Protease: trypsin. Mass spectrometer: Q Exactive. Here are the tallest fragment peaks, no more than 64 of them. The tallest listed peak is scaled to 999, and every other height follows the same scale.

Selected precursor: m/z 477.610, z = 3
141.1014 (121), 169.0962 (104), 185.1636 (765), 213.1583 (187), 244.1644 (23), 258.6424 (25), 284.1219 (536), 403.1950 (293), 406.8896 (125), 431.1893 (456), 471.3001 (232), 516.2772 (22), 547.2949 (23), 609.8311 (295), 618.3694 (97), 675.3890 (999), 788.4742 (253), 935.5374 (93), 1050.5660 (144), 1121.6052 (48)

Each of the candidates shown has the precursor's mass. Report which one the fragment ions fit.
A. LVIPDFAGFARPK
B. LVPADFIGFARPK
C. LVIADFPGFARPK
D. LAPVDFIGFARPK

Result: B, LVPADFIGFARPK.

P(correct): 0.99
Peak identities: y2 = 244.1644, y4 = 471.3001, y5 = 618.3694, y6 = 675.3890, y7 = 788.4742, y8 = 935.5374, y9 = 1050.5660, y10 = 1121.6052, y11^2 = 609.8311, y11^3 = 406.8896, b2 = 213.1583, a2 = 185.1636, internal-PA-28 = 141.1014, internal-PA = 169.0962, internal-PAD = 284.1219, internal-PADF = 431.1893